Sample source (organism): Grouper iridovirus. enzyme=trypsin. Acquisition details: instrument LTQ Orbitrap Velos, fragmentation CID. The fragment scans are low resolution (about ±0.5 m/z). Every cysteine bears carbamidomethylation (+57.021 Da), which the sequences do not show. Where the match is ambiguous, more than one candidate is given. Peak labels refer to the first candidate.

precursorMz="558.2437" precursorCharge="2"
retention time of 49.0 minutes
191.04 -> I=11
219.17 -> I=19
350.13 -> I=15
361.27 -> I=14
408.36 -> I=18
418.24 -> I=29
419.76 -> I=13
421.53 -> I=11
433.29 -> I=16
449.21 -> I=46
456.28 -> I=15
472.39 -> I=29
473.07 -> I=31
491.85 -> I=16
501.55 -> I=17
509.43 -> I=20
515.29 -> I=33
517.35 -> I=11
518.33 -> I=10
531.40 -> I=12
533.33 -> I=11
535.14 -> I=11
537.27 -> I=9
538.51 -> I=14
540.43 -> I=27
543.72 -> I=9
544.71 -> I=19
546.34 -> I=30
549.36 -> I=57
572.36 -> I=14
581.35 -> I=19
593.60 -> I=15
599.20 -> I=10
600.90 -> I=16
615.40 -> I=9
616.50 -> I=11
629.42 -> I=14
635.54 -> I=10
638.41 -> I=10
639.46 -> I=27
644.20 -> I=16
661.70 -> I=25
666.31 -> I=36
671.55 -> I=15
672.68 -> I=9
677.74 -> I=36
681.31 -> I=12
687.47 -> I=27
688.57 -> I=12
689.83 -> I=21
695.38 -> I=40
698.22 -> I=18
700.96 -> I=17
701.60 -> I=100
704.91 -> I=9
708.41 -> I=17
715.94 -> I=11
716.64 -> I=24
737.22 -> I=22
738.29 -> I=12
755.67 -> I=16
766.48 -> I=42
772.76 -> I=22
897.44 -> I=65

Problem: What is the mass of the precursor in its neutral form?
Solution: (m/z − 1.00728) × 2 = 1114.473 Da.

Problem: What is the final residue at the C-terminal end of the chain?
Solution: The residue is arginine (R).

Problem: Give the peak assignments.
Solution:
y2 +WR: 361.27
y3 +G: 418.24
y4 +Y: 581.35
y5 +N: 695.38
y6 +A: 766.48
y7 +M: 897.44
y7++: 449.21
b2 +SM: 219.17
b3 +M: 350.13
b6 +ANY: 698.22
b6-NH3: 681.31
a2: 191.04
parent-H2O++: 549.36

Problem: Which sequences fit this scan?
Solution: SMMANYGWR
Chance of being right: 0.99

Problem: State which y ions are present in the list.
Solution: y2, y3, y4, y5, y6 and y7.

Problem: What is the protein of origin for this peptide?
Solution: Sema domain-containing protein (GIV87, Q5GAC9), residues 512 to 520.

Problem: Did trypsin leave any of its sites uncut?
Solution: Missed cleavages: none.

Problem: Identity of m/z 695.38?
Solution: The ion y5 gives the peak at m/z 695.38; it corresponds to the last 5 residues (NYGWR), charge 1+.